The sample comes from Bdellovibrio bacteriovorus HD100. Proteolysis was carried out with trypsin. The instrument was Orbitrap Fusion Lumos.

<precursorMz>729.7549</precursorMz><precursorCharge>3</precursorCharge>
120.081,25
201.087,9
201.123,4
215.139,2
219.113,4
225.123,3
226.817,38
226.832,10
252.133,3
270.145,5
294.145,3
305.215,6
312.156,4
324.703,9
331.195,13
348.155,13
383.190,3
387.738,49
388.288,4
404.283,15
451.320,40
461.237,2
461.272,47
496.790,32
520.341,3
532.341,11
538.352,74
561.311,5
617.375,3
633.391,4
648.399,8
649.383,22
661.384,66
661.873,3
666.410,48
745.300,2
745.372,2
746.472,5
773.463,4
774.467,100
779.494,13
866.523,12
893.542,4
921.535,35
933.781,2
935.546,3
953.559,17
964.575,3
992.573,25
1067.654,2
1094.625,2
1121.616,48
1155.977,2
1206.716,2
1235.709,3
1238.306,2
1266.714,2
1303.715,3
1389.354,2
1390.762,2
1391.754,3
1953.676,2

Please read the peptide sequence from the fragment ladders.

Precursor (3+) at m/z 729.7549: neutral mass 2186.243 Da.

y ions in order from the C-terminus, measured from water plus a proton (19.018):
y1 451.320: +432.302 = K(+304.21)
y2 538.352: +87.032 = S
y3 666.410: +128.058 = Q
y4 779.494: +113.084 = L/I
y5 866.523: +87.029 = S
y6 953.559: +87.036 = S
y? 1266.714: +313.155 = an unread stretch
Gap from the last y ion to MH+: 920.54 = an unread stretch

The b ladder begins at 1.007 (a proton) and is read from the N-terminus:
b1 404.283: +403.276 = V with the terminal +304.21
b2 532.341: +128.058 = Q
b3 661.384: +129.043 = E
b4 774.467: +113.083 = L/I
b5 921.535: +147.068 = F
b6 992.573: +71.038 = A
b7 1121.616: +129.043 = E

Across the two ladders, b 1121.616 to the complement of y 953.559: 113.08 = L/I

(+304.21)-VQELFAEISSLQSK(+304.21), calculated mass 2186.244 Da, is the peptide that was matched. Note that the steps do not separate L from I.

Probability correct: 99%
Matched peaks:
120.081  immonium F
201.087  int(AE)
201.123  int(IS)
219.113  int(FA)
305.215  whole tag
324.703  y3-H2O^2
348.155  int(FAE)
404.283  b1
451.320  y1
461.237  int(ELFA)
520.341  y2-H2O
532.341  b2
538.352  y2
633.391  a3
648.399  y3-H2O
649.383  y3-NH3
661.384  b3
666.410  y3
746.472  a4
774.467  b4
779.494  y4
866.523  y5
893.542  a5
921.535  b5
935.546  y6-H2O
953.559  y6
964.575  a6
992.573  b6
1121.616  b7
1266.714  y9
1303.715  b9-H2O
1390.762  b10-H2O
1391.754  b10-H2O iso1